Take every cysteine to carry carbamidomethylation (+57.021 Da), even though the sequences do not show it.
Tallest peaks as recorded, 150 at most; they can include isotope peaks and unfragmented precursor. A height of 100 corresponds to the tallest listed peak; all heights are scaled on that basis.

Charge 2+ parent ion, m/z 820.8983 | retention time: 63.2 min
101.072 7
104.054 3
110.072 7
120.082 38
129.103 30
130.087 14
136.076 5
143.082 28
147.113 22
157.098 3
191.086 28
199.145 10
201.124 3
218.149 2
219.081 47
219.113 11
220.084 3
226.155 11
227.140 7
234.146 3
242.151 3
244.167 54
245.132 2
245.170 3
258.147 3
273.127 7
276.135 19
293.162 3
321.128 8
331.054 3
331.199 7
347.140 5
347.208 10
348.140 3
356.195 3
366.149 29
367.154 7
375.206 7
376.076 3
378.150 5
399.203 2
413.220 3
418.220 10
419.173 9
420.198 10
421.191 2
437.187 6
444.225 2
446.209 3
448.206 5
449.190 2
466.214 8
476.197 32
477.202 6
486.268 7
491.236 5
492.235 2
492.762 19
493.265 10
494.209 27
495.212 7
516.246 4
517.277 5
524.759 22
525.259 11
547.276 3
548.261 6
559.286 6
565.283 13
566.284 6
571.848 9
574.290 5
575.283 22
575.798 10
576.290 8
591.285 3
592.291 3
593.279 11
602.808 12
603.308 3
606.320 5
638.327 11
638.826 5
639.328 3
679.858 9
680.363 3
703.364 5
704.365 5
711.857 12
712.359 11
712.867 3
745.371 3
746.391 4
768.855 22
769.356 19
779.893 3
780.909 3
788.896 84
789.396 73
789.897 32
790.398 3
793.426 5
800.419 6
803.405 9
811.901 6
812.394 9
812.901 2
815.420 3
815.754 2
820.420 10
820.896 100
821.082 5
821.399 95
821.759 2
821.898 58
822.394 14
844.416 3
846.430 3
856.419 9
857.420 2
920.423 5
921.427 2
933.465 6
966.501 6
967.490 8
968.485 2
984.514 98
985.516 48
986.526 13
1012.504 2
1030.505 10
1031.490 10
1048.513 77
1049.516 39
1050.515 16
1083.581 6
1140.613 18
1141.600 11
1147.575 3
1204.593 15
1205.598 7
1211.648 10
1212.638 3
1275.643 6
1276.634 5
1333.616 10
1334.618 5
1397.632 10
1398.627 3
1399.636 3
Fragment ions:
147.113: y1
244.167: y2
331.199: y3
547.276: y5
1048.513: y9
524.759: y9 2+
1147.575: y10
574.290: y10 2+
1204.593: y11
602.808: y11 2+
1275.643: y12
638.327: y12 2+
711.857: y13 2+
219.081: b2
366.149: b3
437.187: b4
494.209: b5
593.279: b6
1397.632: b13
129.103: y1-H2O
130.087: y1-NH3
226.155: y2-H2O
227.140: y2-NH3
984.514: y9-CH4SO
1030.505: y9-H2O
1031.490: y9-NH3
492.762: y9-CH4SO 2+
516.246: y9-NH3 2+
1083.581: y10-CH4SO
565.283: y10-H2O 2+
1140.613: y11-CH4SO
1211.648: y12-CH4SO
679.858: y13-CH4SO 2+
768.855: y14-NH3 2+
348.140: b3-H2O
419.173: b4-H2O
476.197: b5-H2O
191.086: a2
466.214: a5
788.896: precursor-CH4SO 2+
811.901: precursor-H2O 2+
812.394: precursor-NH3 2+
820.896: precursor 2+
157.098: internal-GV
219.113: internal-FA
276.135: internal-FAG
375.206: internal-FAGV
104.054: immonium M
120.082: immonium F
220.084: b2 iso1
245.170: y2 iso1
367.154: b3 iso1
477.202: b5-H2O iso1
493.265: y9-CH4SO 2+ iso1
495.212: b5 iso1
525.259: y9 2+ iso1
603.308: y11 2+ iso1
638.826: y12 2+ iso1
639.328: y12 2+ iso2
680.363: y13-CH4SO 2+ iso1
712.359: y13 2+ iso1
712.867: y13 2+ iso2
769.356: y14-NH3 2+ iso1
789.396: precursor-CH4SO 2+ iso1
789.897: precursor-CH4SO 2+ iso2
790.398: precursor-CH4SO 2+ iso3
812.901: precursor-NH3 2+ iso1
821.399: precursor 2+ iso1
821.898: precursor 2+ iso2
822.394: precursor 2+ iso3
985.516: y9-CH4SO iso1
986.526: y9-CH4SO iso2
1049.516: y9 iso1
1050.515: y9 iso2
1205.598: y11 iso1
1398.627: b13 iso1
1399.636: b13 iso2
Leading candidate: SMFAGVPTM[Oxidation]RESSPK (prob. 99%)
Molecular formula: C69H113N19O23S2
Theoretical neutral mass: 1639.7698 Da
Mass error: +7.5 ppm
Matched intensity: 79%
Protein: Surfeit locus protein 4 (SURF4, O15260)
Precursor neutral mass: 1639.782 Da

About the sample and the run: The sample was obtained from Homo sapiens. Sample details: method: Q Exactive, LC-MS/MS. Protease used: trypsin. Fragmentation was done with HCD.